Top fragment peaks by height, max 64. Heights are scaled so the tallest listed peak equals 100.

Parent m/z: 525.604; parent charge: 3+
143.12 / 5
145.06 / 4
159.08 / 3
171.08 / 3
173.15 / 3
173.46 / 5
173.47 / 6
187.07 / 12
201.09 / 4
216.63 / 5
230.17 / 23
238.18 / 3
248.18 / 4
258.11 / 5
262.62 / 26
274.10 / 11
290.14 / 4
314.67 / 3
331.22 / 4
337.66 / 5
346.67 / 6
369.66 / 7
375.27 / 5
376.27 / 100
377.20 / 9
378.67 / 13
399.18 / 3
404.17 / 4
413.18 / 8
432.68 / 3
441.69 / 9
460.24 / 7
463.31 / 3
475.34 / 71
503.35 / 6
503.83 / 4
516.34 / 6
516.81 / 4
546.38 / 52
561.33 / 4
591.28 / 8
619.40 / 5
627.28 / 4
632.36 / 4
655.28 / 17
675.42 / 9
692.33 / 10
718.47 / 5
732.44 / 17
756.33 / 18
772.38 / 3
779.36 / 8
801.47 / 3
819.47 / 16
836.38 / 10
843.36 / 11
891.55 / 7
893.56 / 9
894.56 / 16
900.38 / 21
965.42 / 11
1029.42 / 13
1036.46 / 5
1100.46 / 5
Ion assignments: int(SG) 145.06, int(GE-CO) 159.08, int(GE) 187.07, int(EA) 201.09, intact tag 230.17, y2²⁺ 238.18, int(GEA) 258.11, int(SGE) 274.10, y1 376.27, b1 377.20, b2-CH4SO 460.24, y2 475.34, y3 546.38, b3-CH4SO 591.28, a3 627.28, b3 655.28, y4 675.42, b4-CH4SO 692.33, y5 732.44, b4 756.33, b5-CH4SO 779.36, y6-H2O 801.47, y6 819.47, b6-CH4SO 836.38, b5 843.36, b6 900.38, b7-CH4SO 965.42, b7 1029.42, b8-CH4SO 1036.46, b8 1100.46
Candidate sequences:
1. [TMT6plex]-M[Oxidation]M[Oxidation]MTSGEAVK[TMT6plex]: 90%
2. [TMT6plex]-M[Oxidation]MM[Oxidation]TSGEAVK[TMT6plex]: 10%
Localization is not certain.
Molecular formula: C59[13C]8H117N13[15N]2O21S3
Explained intensity: 70%
Bonds covered: 8 of 9
Source protein: ADP/ATP translocase (CTHT_0015330, G0S1Y8)
Taxon: Chaetomium thermophilum
Observed mass: 1573.790 Da
Order not shown by the fragments: M2-M3

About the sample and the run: In terms of species, the sample is from Thermochaetoides thermophila. Conditions of this sample: strain: CGMCC 3.17990; material: mycelium; medium: CCM medium; time: 3 days growth; temperature: 30, 50 and 55 °C mixed in one TMT set; fraction: 16. Proteins were proteolysed with trypsin. Spectra from Q Exactive Plus, fragmentation method HCD.